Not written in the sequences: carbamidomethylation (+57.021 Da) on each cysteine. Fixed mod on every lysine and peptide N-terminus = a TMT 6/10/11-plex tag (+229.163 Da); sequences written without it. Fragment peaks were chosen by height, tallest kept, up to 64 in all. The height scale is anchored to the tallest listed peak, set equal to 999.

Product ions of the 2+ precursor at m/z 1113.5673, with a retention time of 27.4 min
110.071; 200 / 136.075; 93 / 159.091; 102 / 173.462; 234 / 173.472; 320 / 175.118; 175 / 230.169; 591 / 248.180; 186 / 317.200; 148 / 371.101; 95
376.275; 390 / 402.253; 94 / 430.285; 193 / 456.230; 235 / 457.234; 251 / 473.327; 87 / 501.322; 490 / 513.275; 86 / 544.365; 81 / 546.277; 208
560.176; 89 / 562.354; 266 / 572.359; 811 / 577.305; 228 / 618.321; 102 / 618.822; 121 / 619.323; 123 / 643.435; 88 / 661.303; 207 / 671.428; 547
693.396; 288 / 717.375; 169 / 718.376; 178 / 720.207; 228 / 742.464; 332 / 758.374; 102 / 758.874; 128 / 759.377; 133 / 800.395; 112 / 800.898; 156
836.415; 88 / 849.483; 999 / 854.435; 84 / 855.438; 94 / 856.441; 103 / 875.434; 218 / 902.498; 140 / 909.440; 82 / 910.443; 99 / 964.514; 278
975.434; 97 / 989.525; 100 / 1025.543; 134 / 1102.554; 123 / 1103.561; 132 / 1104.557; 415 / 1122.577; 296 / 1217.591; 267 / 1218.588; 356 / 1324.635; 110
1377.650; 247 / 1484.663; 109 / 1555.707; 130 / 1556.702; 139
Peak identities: 376.275 y(1) | 562.354 y(2) | 693.396 y(3) | 849.483 y(5) | 964.514 y(6) | 1122.577 y(8) | 1324.635 y(10) | 1484.663 y(11) | 1555.707 y(12) | 317.200 b(1) | 430.285 b(2) | 501.322 b(3) | 572.359 b(4) | 671.428 b(5) | 742.464 b(6) | 902.498 b(7) | 989.525 b(8) | 1104.557 b(9) | 1377.650 b(12) | 473.327 a(3) | 544.365 a(4) | 643.435 a(5) | 159.091 imm. W | 230.169 tag ion | 1556.702 y(12) isotope
Plausible peptides:
- SLAAVACSDGTN[+0.9840]GVMWK (99%)
Calculated mass: 2225.1226 Da
Share of listed intensity explained: 55%
From protein: Uncharacterized protein (CTHT_0068470, G0SH28)
Location: 33-49
Species: Chaetomium thermophilum
Measured neutral mass: 2225.120 Da

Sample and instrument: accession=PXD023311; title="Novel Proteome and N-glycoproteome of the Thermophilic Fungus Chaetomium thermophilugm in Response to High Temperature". In terms of species, the sample is from Thermochaetoides thermophila. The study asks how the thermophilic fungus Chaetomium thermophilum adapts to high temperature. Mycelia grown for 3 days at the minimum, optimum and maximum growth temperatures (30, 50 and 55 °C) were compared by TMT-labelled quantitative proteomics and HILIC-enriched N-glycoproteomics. The sample: strain: CGMCC 3.17990; material: mycelium; medium: CCM medium; time: 3 days growth; temperature: 30, 50 and 55 °C mixed in one TMT set; fraction: 6. Digestion protease: trypsin. Fragmentation: HCD; instrument: Q Exactive Plus.